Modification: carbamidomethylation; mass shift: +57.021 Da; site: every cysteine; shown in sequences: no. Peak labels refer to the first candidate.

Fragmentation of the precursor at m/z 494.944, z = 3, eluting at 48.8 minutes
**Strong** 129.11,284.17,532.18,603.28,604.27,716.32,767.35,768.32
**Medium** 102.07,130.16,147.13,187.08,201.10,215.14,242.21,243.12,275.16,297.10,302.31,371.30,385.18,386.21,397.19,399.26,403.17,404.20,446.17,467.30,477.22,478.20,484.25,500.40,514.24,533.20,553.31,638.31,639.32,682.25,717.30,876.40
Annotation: y1 +K at 147.13, y3 +GA at 275.16, y4 +Q at 403.17, y5 +E at 532.18, y6 +A at 603.28, y6++ at 302.31, y7 +L at 716.32, y10++ +PGE at 500.40, b2 +IK at 242.21, b4 +LE at 484.25, b4++ at 243.12, b6 +PG at 638.31, b7 +E at 767.35, y1-H2O at 129.11, y2-NH3 at 201.10, y4-H2O at 385.18, y5-H2O at 514.24, a5 at 553.31, b9-H2O++ or b4-NH3 at 467.30, y5 iso1 at 533.20, y6 iso1 at 604.27, y7 iso1 at 717.30
Candidates, best first:
1) IKLEPGELAEQGAK (confidence 0.99)
Calculated mass: 1481.8090 Da
Cleavages seen: 9 of 13
Source protein: Uncharacterized protein (SPN3US_0225, G5DEW8)
Location: 118-131
Organism: Salmonella phage
Order taken from the database: I1-K2, L3-E4, P5-G6, G12-A13

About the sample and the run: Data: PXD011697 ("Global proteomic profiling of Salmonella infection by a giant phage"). The sample originates from Salmonella phage SPN3US. Sample details: material: cells; medium: M9CA medium with glucose. The protein sample was treated with trypsin for digestion. Analysis was carried out on Orbitrap Fusion Lumos. Fragment m/z values are accurate only to about 0.5.